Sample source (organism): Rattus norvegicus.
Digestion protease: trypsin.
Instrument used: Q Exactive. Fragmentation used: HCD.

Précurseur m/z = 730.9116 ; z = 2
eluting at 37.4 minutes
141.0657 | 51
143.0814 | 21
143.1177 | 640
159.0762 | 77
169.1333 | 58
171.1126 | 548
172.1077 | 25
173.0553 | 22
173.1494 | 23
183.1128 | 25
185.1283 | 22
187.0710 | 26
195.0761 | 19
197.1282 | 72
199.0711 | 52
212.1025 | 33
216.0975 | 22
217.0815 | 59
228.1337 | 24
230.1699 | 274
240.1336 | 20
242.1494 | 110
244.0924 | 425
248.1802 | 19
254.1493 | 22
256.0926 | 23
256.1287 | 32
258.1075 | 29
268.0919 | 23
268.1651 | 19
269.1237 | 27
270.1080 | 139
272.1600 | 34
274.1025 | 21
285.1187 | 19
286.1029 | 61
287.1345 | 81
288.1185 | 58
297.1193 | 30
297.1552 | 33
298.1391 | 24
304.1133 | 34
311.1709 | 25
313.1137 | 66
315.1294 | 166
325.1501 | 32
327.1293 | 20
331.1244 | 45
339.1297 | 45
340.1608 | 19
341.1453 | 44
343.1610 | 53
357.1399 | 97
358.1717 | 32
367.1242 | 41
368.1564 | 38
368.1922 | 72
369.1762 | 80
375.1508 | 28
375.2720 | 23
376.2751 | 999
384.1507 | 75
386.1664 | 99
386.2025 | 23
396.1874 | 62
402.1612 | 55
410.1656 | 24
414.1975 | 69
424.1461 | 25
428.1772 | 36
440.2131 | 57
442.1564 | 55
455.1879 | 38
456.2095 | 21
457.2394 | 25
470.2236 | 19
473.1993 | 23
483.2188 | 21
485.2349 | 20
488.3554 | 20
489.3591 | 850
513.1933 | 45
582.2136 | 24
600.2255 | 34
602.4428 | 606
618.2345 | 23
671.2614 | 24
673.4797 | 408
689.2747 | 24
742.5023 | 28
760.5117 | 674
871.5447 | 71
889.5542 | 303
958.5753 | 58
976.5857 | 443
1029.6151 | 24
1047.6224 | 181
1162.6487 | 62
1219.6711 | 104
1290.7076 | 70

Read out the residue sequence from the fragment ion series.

Precursor (2+) at m/z 730.9116: neutral mass 1459.809 Da.

Series: y; read from: C-terminus; start: water plus a proton (19.018):
y1 376.2751: +357.2573 = K(+229.16)
y2 489.3591: +113.0840 = L/I
y3 602.4428: +113.0837 = L/I
y4 673.4797: +71.0369 = A
y5 760.5117: +87.0320 = S
y6 889.5542: +129.0425 = E
y7 976.5857: +87.0315 = S
y8 1047.6224: +71.0367 = A
y9 1162.6487: +115.0263 = D
y10 1219.6711: +57.0224 = G
y11 1290.7076: +71.0365 = A
End of the y ladder to MH+: 170.11 = a gap, perhaps A + V, or G + L/I

b-ion ladder, read starting at the N-terminus, from a single proton (1.007):
b2 171.1126: +170.1053 = a gap, perhaps A + V, or G + L/I
b3 242.1494: +71.0368 = A
b5 414.1975: +172.0481 = a gap, perhaps D + G
b6 485.2349: +71.0374 = A

Together the steps give (170.1053 Da)AGDASESALLK(tmt), with each open stretch written as its mass. Read L as L or I.

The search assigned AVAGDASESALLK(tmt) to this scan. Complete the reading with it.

170.1053 = AV (calculated 170.106)
Peptide mass: 1459.809 Da (calculated).

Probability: 99%
Explained peaks:
* 141.0657 = int(AS-H2O)
* 143.1177 = a(2)
* 159.0762 = int(AS)
* 171.1126 = b(2)
* 173.0553 = int(GD)
* 185.1283 = int(AL)
* 187.0710 = int(DA)
* 199.0711 = int(SE-H2O)
* 217.0815 = int(SE)
* 228.1337 = int(VAG)
* 230.1699 = whole tag
* 242.1494 = b(3)
* 244.0924 = int(AGD)
* 254.1493 = int(SAL-H2O)
* 256.0926 = int(DAS-H2O)
* 270.1080 = int(ASE-H2O)
* 272.1600 = int(SAL)
* 274.1025 = int(DAS)
* 286.1029 = int(SES-H2O)
* 288.1185 = int(ASE)
* 304.1133 = int(SES)
* 315.1294 = int(AGDA)
* 331.1244 = int(GDAS)
* 343.1610 = int(VAGD)
* 375.1508 = int(ASES)
* 376.2751 = y(1)
* 386.2025 = a(5)
* 396.1874 = b(5)-H2O
* 414.1975 = b(5)
* 457.2394 = a(6)
* 485.2349 = b(6)
* 489.3591 = y(2)
* 602.4428 = y(3)
* 673.4797 = y(4)
* 742.5023 = y(5)-H2O
* 760.5117 = y(5)
* 871.5447 = y(6)-H2O
* 889.5542 = y(6)
* 958.5753 = y(7)-H2O
* 976.5857 = y(7)
* 1029.6151 = y(8)-H2O
* 1047.6224 = y(8)
* 1162.6487 = y(9)
* 1219.6711 = y(10)
* 1290.7076 = y(11)